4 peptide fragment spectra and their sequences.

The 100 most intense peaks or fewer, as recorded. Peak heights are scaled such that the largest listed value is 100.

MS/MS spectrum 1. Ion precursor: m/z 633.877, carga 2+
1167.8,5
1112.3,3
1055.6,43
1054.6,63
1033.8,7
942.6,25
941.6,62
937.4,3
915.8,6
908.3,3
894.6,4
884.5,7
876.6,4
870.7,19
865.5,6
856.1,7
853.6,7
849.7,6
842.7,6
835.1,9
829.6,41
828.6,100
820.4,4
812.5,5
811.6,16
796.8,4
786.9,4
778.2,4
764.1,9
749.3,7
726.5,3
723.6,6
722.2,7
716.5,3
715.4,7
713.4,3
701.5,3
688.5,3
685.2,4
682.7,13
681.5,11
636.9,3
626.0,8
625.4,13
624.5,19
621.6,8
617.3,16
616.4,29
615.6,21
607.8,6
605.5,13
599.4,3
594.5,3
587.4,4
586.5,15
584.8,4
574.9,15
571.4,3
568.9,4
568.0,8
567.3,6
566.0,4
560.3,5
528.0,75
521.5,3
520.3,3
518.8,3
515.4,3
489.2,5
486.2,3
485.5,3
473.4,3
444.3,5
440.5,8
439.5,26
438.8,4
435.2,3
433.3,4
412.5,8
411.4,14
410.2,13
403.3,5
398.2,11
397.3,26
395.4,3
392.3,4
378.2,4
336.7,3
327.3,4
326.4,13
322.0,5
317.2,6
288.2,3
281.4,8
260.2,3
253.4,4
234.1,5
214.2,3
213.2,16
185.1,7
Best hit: VLLLFNGIYSK, 99%
Peaks accounted for:
y3	397.3
y6	681.5
y7	828.6
y8	941.6
y9	1054.6
y9²⁺	528.0
y10	1167.8
b2	213.2
b3	326.4
b4	439.5
b5	586.5
b8	870.7
b9	1033.8
y7-NH3	811.6
b8-NH3	853.6
a4	411.4
b4+i	440.5
b5+i	587.4
y7-NH3+i	812.5
y7+i	829.6
y8+i	942.6
y9+i	1055.6

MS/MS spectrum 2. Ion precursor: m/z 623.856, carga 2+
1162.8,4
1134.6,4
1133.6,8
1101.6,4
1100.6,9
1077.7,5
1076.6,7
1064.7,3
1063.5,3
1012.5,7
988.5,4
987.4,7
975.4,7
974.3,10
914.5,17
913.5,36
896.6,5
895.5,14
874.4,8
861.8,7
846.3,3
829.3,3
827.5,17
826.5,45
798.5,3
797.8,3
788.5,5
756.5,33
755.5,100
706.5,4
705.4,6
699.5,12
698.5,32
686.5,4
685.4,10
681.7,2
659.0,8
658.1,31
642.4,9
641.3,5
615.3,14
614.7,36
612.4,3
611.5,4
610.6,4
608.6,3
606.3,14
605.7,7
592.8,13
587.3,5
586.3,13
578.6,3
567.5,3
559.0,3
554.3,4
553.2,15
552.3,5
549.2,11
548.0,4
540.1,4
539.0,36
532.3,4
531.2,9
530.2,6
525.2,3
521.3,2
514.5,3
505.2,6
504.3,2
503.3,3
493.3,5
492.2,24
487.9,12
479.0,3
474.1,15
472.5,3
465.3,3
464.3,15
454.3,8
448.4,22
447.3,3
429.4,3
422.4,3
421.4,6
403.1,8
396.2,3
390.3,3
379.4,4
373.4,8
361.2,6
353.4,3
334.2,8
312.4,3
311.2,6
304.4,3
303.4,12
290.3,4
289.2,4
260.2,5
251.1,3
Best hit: IGYSAGPEVIIK, 99%
Peaks accounted for:
y2	260.2
y3	373.4
y4	472.5
y6	698.5
y7	755.5
y8	826.5
y9	913.5
y10	1076.6
y10²⁺	539.0
y11	1133.6
b3	334.2
b5	492.2
b6	549.2
b9	874.4
b10	987.4
b11	1100.6
y4-H2O	454.3
y9-H2O	895.5
y9-H2O²⁺	448.4
b4-H2O	403.1
b5-H2O	474.1
b6-H2O	531.2
a5	464.3
a6	521.3
prec-H2O²⁺	614.7
b5+i	493.3
y6+i	699.5
y7+i	756.5
y8+i	827.5
y9+i	914.5
b10+i	988.5
y10+i	1077.7
b11+i	1101.6
y11+i	1134.6

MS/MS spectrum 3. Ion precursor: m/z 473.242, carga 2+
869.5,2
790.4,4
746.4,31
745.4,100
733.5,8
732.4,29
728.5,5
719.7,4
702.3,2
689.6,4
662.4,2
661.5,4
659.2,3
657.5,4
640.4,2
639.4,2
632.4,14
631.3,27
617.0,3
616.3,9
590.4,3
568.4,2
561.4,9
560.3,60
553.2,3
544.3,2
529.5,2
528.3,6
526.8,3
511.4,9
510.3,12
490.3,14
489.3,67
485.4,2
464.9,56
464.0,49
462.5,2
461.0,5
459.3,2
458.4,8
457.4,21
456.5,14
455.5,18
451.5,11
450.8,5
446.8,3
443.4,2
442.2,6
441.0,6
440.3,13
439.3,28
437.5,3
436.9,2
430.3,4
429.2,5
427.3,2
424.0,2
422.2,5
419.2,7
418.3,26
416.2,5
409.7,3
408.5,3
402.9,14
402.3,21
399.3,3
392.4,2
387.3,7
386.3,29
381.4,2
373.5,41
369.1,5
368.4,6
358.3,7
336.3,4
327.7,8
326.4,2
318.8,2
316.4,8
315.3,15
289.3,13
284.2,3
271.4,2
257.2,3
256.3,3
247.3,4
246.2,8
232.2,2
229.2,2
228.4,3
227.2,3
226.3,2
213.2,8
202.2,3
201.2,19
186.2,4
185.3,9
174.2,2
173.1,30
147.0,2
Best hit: SINAAAENR, 99%
Peaks accounted for:
y2	289.3
y3	418.3
y4	489.3
y5	560.3
y6	631.3
y7	745.4
y7²⁺	373.5
b2	201.2
b3	315.3
b4	386.3
b5	457.4
b6	528.3
b7	657.5
b5-H2O	439.3
b6-H2O	510.3
b7-H2O	639.4
b7-NH3	640.4
a2	173.1
prec-H2O²⁺	464.0
b4+i	387.3
y3+i	419.2
b5+i	458.4
y4+i	490.3
y5+i	561.4
y6+i	632.4
y7+i	746.4

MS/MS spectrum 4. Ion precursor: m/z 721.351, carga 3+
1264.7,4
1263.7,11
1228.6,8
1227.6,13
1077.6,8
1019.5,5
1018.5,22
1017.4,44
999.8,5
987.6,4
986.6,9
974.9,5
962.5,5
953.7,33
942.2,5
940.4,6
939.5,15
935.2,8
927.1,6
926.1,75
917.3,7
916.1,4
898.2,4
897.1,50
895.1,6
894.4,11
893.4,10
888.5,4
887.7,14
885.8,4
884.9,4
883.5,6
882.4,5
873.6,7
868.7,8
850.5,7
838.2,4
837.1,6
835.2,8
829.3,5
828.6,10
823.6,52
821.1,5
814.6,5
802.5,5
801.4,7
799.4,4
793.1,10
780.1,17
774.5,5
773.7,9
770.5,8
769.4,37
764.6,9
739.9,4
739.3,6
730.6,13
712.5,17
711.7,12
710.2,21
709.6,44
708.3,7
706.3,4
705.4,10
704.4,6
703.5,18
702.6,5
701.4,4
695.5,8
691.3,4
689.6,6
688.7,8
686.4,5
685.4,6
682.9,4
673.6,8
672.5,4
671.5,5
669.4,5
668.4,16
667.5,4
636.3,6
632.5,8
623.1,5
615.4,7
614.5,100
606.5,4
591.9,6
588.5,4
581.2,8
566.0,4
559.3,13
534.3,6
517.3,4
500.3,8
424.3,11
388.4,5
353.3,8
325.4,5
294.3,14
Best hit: QQIFSVNYDKGITSGDDFK, 99%
Peaks accounted for:
y2	294.3
y6	668.4
y7	769.4
y8	882.4
y9	939.5
y11²⁺	591.9
y12²⁺	673.6
y13²⁺	730.6
y14²⁺	780.1
y15²⁺	823.6
y16²⁺	897.1
y17²⁺	953.7
y18²⁺	1017.4
b4	517.3
b6	703.5
b3-NH3	353.3
b4-NH3	500.3
b6-H2O	685.4
b8-H2O	962.5
b11-NH3	1263.7
b17-H2O²⁺	926.1
y6+i	669.4
b6+i	704.4
y7+i	770.5
y9+i	940.4
b11-NH3+i	1264.7

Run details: Organisms in this study: Bathymodiolus thermophilus and Bathymodiolus azoricus. Conditions of this sample: material: gill tissue. The protein sample was treated with trypsin for digestion. MS2 resolution: low (0.5 m/z tolerance).